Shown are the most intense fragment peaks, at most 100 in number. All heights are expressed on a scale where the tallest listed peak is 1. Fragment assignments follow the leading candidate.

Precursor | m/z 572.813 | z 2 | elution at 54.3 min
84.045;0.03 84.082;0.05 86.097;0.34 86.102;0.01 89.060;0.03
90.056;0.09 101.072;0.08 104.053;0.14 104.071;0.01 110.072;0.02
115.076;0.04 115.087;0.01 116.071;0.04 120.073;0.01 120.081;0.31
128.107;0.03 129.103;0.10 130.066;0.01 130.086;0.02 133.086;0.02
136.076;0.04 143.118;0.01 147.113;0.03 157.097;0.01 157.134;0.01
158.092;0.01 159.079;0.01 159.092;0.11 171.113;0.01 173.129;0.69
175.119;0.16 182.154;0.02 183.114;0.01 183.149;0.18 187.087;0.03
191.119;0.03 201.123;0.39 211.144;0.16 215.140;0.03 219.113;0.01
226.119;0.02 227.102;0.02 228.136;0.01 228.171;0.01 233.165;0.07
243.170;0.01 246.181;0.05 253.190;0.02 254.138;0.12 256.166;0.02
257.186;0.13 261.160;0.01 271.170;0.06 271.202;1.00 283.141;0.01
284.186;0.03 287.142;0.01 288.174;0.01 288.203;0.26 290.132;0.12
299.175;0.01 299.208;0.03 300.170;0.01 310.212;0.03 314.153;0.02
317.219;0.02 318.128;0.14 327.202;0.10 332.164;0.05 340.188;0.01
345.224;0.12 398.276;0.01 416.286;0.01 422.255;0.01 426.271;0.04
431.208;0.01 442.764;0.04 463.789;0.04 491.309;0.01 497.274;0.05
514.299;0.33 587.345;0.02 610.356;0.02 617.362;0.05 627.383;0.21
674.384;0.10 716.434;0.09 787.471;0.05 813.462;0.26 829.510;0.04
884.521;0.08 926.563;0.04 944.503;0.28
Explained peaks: y1 +R = 175.119, y2 +L = 288.203, y4 +PE = 514.299, y5 +L = 627.383, y6 +W = 813.462, y7 +M = 944.503, b2 +TV = 201.123, b3 +M = 332.164, y1-17 = 158.092, y4-17 = 497.274, y5-17 = 610.356, b2-18 = 183.114, b3-18 = 314.153, a2 = 173.129, internal LP-28 = 183.149, internal LP = 211.144, internal PE = 227.102, internal MW-28 = 290.132, internal WL = 300.170, internal MW = 318.128, internal LPE = 340.188, internal MWL = 431.208, E-18 immonium = 84.045, L/I immonium = 86.097, M immonium = 104.053, W immonium = 159.092
Shortlist:
* TVMWLPELR, confident, 99%
Mods: none
Molecular formula: C53H85N13O13S
Calculated monoisotopic mass: 1143.6111 Da
Explained intensity: 52%
Protein match: Lipoprotein (MXAN_2563, Q1D991)
Position in protein: 119-127
Species: Myxococcus xanthus
Precursor neutral mass: 1143.611 Da
Order taken from the database: T1-V2, P6-E7

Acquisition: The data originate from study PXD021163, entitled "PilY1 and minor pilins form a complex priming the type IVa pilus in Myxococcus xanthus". Biological source: Myxococcus xanthus DK 1622. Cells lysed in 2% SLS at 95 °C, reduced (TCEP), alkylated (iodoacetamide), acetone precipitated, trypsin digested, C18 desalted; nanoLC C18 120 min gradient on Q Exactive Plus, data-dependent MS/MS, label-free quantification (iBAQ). Sample details: strain: DK1622 derivative. The enzyme used for digestion was trypsin.